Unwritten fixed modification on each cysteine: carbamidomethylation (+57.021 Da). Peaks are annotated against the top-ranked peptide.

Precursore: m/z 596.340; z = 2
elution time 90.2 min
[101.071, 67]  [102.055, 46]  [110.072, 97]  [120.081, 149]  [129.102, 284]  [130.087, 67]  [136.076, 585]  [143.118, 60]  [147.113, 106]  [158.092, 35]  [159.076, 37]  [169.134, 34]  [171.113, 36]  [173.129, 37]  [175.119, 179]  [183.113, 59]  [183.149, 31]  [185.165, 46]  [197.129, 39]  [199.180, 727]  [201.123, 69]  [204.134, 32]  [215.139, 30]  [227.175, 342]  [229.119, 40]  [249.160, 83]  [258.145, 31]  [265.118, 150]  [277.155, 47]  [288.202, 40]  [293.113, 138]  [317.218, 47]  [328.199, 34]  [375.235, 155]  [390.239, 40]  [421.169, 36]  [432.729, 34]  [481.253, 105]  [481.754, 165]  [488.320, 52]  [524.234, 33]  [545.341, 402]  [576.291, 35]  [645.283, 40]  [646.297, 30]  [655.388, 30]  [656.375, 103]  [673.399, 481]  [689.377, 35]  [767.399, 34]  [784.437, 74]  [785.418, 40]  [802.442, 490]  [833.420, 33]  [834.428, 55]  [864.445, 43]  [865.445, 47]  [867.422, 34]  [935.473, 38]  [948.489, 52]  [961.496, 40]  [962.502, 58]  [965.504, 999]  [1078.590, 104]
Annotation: y1 +R 175.119; y2 +L 288.202; y3 +S 375.235; y4 +I 488.320; y5 +G 545.341; y6 +Q 673.399; y7 +E 802.442; y8 +Y 965.504; y9 +L 1078.590; b2 +LL 227.175; b3 +Y 390.239; y1-NH3 158.092; y6-H2O 655.388; y6-NH3 656.375; y6-H2O 2+ 328.199; y7-H2O 784.437; y7-NH3 785.418; a2 199.180; int GI-CO 143.118; int GI 171.113; int IS-CO 173.129; int IS-H2O 183.113; int IS 201.123; int LY-CO 249.160; int GIS 258.145; int YE-CO 265.118; int LY 277.155; int YE 293.113; int YEQ 421.169; imm. Q 101.071; imm. E 102.055; imm. Y 136.076
Best hit: LLYEQGISLR, very high, 99%
Formula: C54H90N14O16 | Calculated mass: 1190.6659 Da | Intensity explained: 75% | Cleavages seen: 9 of 9 | Source protein: Equilibrative nucleobase transporter 1 (Slc43a3, A2AVZ9) | Location: 178-187 | Neutral mass: 1190.665 Da

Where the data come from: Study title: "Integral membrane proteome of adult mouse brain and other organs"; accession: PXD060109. Species: Mus musculus. The sample: genotype: wild type; material: skeletal muscle; extract: integral membrane fraction (carbonate-extracted); time: adult. Proteins were proteolysed with trypsin.